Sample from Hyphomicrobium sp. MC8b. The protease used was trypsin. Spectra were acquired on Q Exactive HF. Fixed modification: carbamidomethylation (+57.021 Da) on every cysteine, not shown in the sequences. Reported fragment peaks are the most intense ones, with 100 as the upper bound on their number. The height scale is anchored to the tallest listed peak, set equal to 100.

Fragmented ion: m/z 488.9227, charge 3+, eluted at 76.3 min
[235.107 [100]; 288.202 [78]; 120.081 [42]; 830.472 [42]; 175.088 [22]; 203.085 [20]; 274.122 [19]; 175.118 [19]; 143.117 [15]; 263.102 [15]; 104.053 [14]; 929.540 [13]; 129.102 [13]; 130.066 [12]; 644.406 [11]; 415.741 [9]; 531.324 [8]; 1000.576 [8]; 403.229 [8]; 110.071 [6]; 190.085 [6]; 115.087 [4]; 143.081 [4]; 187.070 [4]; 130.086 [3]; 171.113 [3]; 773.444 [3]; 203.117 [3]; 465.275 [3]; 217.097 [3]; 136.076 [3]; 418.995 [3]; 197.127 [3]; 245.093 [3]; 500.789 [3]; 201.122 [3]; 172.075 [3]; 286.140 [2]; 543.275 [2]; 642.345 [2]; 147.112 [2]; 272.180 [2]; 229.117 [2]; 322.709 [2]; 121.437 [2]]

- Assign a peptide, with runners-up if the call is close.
    DFMAAVGEIKDLR 0.99

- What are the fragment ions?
  235.107 [a2], 288.202 [y2], 120.081 [imm F], 830.472 [y7], 175.088 [int MA-CO], 203.085 [int MA], 274.122 [int MAA], 175.118 [y1], 143.117 [int AV-CO], 263.102 [b2], 104.053 [imm M], 929.540 [y8], 644.406 [y5], 415.741 [y7^2], 531.324 [y4], 1000.576 [y9], 403.229 [y3], 115.087 [int AA-CO], 143.081 [int AA], 187.070 [int GE], 171.113 [int AV], 773.444 [y6], 465.275 [y8^2], 245.093 [b2-H2O], 500.789 [y9^2], 201.122 [int DL-CO], 286.140 [int VGE], 229.117 [int DL], 322.709 [y5^2]

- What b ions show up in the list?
  b2.